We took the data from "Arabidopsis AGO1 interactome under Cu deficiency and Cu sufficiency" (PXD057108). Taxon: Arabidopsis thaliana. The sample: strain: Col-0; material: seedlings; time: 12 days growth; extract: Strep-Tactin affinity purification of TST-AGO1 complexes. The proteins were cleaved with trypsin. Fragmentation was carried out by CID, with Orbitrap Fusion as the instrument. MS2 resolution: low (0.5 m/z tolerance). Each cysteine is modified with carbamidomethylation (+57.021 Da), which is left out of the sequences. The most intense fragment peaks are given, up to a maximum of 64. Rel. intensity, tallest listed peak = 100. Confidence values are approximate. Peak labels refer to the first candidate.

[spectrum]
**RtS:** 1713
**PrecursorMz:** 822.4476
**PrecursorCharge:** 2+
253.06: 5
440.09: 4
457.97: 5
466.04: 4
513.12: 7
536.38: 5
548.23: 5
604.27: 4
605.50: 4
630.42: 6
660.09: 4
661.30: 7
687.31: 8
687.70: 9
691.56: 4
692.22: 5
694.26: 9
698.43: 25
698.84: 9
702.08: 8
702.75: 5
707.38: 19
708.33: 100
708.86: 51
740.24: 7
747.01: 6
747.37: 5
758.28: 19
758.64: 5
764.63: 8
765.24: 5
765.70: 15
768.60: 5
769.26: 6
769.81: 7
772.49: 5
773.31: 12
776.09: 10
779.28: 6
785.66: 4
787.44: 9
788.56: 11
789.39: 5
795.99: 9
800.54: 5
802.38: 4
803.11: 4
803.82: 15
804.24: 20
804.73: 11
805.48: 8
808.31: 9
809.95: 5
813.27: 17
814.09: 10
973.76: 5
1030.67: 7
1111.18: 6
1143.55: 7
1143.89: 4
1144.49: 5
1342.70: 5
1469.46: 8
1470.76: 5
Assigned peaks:
ion	m/z
y12^2+	698.43
y6 or b7	758.28
p-H2O^2+	813.27
b13	1469.46
y4-H2O	513.12
y9	1030.67
y10	1143.55
y5	630.42
Matches:
#1 TFHDLSGKQVEVKR | 90%
Molecular formula: C72H118N22O22
Calculated mass: 1642.8791 Da
Explained intensity: 15%
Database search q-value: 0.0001
Order not shown by the fragments: T1-F2, H3-D4, S6-Q9, V10-K13